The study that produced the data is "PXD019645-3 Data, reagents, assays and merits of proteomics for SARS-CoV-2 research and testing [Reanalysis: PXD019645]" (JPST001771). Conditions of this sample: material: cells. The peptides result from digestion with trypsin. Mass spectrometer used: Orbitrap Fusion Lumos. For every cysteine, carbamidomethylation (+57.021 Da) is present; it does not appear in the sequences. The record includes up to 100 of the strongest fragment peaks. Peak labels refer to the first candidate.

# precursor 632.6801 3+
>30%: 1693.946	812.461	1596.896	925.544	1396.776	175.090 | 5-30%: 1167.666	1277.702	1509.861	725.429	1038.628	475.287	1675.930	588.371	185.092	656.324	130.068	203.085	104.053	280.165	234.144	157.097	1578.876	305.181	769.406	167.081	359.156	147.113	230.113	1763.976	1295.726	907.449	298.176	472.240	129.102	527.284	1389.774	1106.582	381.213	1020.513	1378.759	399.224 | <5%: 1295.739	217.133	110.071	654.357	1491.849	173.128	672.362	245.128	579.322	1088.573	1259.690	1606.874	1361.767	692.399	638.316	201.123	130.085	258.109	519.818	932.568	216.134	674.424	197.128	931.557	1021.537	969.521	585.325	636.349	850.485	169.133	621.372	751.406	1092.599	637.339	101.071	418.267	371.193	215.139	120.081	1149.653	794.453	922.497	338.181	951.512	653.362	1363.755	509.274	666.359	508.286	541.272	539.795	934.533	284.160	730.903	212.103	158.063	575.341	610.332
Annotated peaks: 147.11 = y1 +K, 234.14 = y2 +S, 305.18 = y3 +A, 418.27 = y4 +L, 475.29 = y5 +G, 588.37 = y6 +L, 725.43 = y7 +H, 812.46 = y8 +S, 925.54 = y9 +L, 1038.63 = y10 +I, 519.82 = y10++, 1167.67 = y11 +E, 1295.73 = y12 +Q, 1396.78 = y13 +T, 1509.86 = y14 +L, 1596.90 = y15 +S, 1693.95 = y16 +P, 203.09 = b2 +MA, 129.10 = y1-H2O, 130.09 = y1-NH3, 216.13 = y2-H2O, 201.12 = y4-NH3++, 794.45 = y8-H2O, 1149.65 = y11-H2O, 1378.76 = y13-H2O, 1491.85 = y14-H2O, 1578.88 = y15-H2O, 1675.93 = y16-H2O, 175.09 = a2, 157.10 = internal PS-CO, 167.08 = internal PS-H2O, 185.09 = internal PS, 197.13 = internal LT-H2O, 212.10 = internal TQ-H2O, 215.14 = internal LT, 230.11 = internal TQ, 258.11 = internal QE, 280.17 = internal PSL-H2O, 298.18 = internal PSL, 338.18 = internal LSH, 359.16 = internal TQE, 371.19 = internal QEI, 399.22 = internal PSLT, 472.24 = internal LTQE, 527.28 = internal PSLTQ, 656.32 = internal PSLTQE, 101.07 = immonium Q, 104.05 = immonium M, 110.07 = immonium H
Best hit: MAPSLTQEILSHLGLASK
Reliability: 99%